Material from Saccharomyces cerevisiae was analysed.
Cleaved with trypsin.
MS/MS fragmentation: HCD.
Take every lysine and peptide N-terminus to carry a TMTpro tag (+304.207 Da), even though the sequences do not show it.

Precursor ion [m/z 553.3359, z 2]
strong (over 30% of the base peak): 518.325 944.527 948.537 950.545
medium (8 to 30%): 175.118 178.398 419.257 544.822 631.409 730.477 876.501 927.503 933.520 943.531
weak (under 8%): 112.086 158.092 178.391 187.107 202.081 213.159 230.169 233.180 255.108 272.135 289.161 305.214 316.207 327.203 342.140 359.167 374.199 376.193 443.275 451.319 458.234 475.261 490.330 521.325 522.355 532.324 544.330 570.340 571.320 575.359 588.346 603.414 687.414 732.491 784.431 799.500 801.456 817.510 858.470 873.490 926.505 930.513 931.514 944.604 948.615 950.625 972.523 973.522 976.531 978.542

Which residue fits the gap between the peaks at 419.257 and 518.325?
The gap comes to 99.068. The residue that fits is valine (V), residue mass 99.068.

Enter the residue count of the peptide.
7 residues.

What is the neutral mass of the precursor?
Subtract 1.00728 from the m/z and multiply the result by 2: 1104.657 Da.

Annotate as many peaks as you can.
112.09	immonium R-NH3
158.09	y1-NH3
175.12	y1
272.14	y2-NH3
289.16	y2
305.21	intact tag
359.17	y3-NH3
376.19	y3
419.26	b1
458.23	y4-NH3
475.26	y4
490.33	a2
518.33	b2
544.33	parent-H2O++
544.82	parent-NH3++
570.34	y5-H2O
571.32	y5-NH3
588.35	y5
603.41	a3
631.41	b3
687.41	y6
730.48	b4
799.50	b5-H2O
817.51	b5

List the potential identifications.
#1 NVIVSNR [high, 99%]

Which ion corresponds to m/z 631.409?
The ion b3 gives the peak at m/z 631.409; it corresponds to the first 3 residues (NVI), charge 1+.

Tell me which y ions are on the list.
y1, y2, y3, y4, y5 and y6.

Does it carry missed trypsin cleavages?
None present.